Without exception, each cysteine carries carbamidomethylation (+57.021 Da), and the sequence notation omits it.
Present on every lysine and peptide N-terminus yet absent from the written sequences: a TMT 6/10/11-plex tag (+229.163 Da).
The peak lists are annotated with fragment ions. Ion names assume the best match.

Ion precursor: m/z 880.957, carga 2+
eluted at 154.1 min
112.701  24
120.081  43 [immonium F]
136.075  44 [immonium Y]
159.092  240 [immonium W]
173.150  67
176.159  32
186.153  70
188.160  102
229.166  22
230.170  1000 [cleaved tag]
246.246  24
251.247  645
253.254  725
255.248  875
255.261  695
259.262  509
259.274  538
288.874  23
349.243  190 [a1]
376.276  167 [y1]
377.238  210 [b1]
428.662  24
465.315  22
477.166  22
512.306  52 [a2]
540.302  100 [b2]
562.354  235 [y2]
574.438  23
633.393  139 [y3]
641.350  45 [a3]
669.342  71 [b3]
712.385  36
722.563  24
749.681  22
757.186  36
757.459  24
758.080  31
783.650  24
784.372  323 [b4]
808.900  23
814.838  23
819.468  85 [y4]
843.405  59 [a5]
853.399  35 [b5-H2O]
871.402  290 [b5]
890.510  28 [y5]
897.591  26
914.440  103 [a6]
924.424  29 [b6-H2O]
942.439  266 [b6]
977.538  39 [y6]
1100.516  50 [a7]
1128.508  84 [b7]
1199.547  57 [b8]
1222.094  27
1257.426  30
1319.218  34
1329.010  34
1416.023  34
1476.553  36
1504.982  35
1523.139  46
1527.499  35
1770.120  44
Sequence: FYEDSAWAWK
Match probability: 99%
Modified residues: only the fixed ones; Formula: C80[13C]8H119N15[15N]2O21; Calculated monoisotopic mass: 1759.8976 Da; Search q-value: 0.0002; Observed mass: 1759.899 Da

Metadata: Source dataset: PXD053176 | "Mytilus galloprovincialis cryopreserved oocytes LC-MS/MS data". Source species: Mytilus galloprovincialis. Recorded for this sample: material: oocytes; multiplexed conditions: seawater control, DMSO 1.5 M, ethylene glycol 1.5 M, each cryoprotectant with flash freezing or monitored slow freezing; fraction: 6. Proteolysis was carried out with trypsin. Analysis was carried out on LTQ Orbitrap Elite.